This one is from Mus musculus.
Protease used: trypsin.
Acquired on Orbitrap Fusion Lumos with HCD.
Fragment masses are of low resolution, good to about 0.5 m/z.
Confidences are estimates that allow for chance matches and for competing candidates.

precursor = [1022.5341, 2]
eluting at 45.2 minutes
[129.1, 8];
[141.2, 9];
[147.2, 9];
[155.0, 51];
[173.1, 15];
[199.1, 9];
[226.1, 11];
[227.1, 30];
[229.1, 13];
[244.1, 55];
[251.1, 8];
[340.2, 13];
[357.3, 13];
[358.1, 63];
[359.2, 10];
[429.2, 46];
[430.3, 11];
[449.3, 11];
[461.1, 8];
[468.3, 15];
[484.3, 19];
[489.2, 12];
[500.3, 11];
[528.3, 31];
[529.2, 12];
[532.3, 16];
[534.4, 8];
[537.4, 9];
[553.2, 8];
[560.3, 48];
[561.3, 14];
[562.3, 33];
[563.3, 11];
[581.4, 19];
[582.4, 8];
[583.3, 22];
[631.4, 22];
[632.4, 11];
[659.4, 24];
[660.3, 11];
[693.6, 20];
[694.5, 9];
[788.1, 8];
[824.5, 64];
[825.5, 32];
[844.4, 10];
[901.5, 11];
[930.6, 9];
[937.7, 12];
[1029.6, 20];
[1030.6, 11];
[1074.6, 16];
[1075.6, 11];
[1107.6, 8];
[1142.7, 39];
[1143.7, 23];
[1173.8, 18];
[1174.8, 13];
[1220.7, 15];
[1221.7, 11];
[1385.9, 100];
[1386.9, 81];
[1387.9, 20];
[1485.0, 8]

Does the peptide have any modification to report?
Modifications to report: none.

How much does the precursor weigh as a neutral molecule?
2043.054 Da, obtained as 2 × (m/z − 1.00728).

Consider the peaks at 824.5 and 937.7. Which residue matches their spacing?
A gap of 113.2 fits leucine or isoleucine (L/I), residue mass 113.1.

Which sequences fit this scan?
MPEMAVPDVHLPELQLPK
How sure: high, 99%

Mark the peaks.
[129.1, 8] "y1-H2O";
[141.2, 9] "none";
[147.2, 9] "y1";
[155.0, 51] "none";
[173.1, 15] "none";
[199.1, 9] "none";
[226.1, 11] "y2-H2O";
[227.1, 30] "none";
[229.1, 13] "b2";
[244.1, 55] "y2";
[251.1, 8] "none";
[340.2, 13] "b3-H2O";
[357.3, 13] "y3";
[358.1, 63] "b3";
[359.2, 10] "b3 iso1";
[429.2, 46] "none";
[430.3, 11] "none";
[449.3, 11] "none";
[461.1, 8] "a4";
[468.3, 15] "y4-NH3";
[484.3, 19] "none";
[489.2, 12] "b4";
[500.3, 11] "none";
[528.3, 31] "none";
[529.2, 12] "none";
[532.3, 16] "a5";
[534.4, 8] "none";
[537.4, 9] "none";
[553.2, 8] "none";
[560.3, 48] "b5";
[561.3, 14] "b5 iso1";
[562.3, 33] "none";
[563.3, 11] "none";
[581.4, 19] "y5-NH3";
[582.4, 8] "y5-NH3 iso1";
[583.3, 22] "none";
[631.4, 22] "a6";
[632.4, 11] "none";
[659.4, 24] "b6";
[660.3, 11] "b6 iso1";
[693.6, 20] "y12++";
[694.5, 9] "none";
[788.1, 8] "none";
[824.5, 64] "y7";
[825.5, 32] "y7 iso1";
[844.4, 10] "none";
[901.5, 11] "none";
[930.6, 9] "none";
[937.7, 12] "y8";
[1029.6, 20] "none";
[1030.6, 11] "none";
[1074.6, 16] "y9";
[1075.6, 11] "y9 iso1";
[1107.6, 8] "b10";
[1142.7, 39] "none";
[1143.7, 23] "none";
[1173.8, 18] "y10";
[1174.8, 13] "y10 iso1";
[1220.7, 15] "b11";
[1221.7, 11] "b11 iso1";
[1385.9, 100] "y12";
[1386.9, 81] "y12 iso1";
[1387.9, 20] "none";
[1485.0, 8] "y13"

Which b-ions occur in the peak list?
b2, b3, b4, b5, b6, b10 and b11.

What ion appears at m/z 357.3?
m/z 357.3 corresponds to y3, i.e. the last 3 residues (LPK), charge 1+.